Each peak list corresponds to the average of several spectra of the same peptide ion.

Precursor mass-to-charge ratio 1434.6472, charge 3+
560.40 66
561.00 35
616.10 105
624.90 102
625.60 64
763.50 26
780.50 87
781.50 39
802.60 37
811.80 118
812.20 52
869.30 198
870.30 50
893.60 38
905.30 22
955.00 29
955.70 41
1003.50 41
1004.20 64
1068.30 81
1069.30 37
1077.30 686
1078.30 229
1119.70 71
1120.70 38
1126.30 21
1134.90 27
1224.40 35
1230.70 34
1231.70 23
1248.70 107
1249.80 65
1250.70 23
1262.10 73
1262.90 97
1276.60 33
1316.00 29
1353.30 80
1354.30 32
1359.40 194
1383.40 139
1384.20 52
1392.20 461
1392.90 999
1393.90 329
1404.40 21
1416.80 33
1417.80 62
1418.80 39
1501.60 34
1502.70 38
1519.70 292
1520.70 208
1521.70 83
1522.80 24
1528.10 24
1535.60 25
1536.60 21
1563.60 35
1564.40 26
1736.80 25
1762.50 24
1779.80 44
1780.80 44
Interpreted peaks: 560.40 = y(10)^2; 616.10 = b(5)-H2O or y(11)-H2O^2; 624.90 = y(11)^2; 763.50 = y(7)-NH3; 780.50 = y(7); 781.50 = y(7) iso1; 811.80 = y(14)^2; 869.30 = y(15)^2; 893.60 = y(8); 955.00 = y(17)^2; 1068.30 = y(19)-H2O^2; 1077.30 = y(19)^2; 1119.70 = y(10); 1120.70 = y(10) iso1; 1230.70 = y(11)-H2O; 1248.70 = y(11); 1249.80 = y(11) iso1; 1262.10 = y(23)^2; 1276.60 = b(11); 1383.40 = y(25)-H2O^2; 1392.20 = y(25)^2; 1502.70 = b(13)-NH3; 1519.70 = b(13); 1520.70 = b(13) iso1; 1736.80 = y(15); 1779.80 = b(15); 1780.80 = b(15) iso1
Sequence: IDEFESNVNEVKDPYPSADFPGDDEEDEPEIPASPRPR (0.90)
Elemental formula: C186H273N47O71 | Matched intensity: 51% | Backbone bonds with an ion: 11 of 37 | Order taken from the database: I1-V11, K12-D13, P14-Y15, P16-D19, F20-P21, G22-D23, E25-D27, P29-E30, P32-R38

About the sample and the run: The sample derives from Rattus norvegicus. Fragmentation = CID. Fragment masses are of low resolution, good to about 0.5 m/z.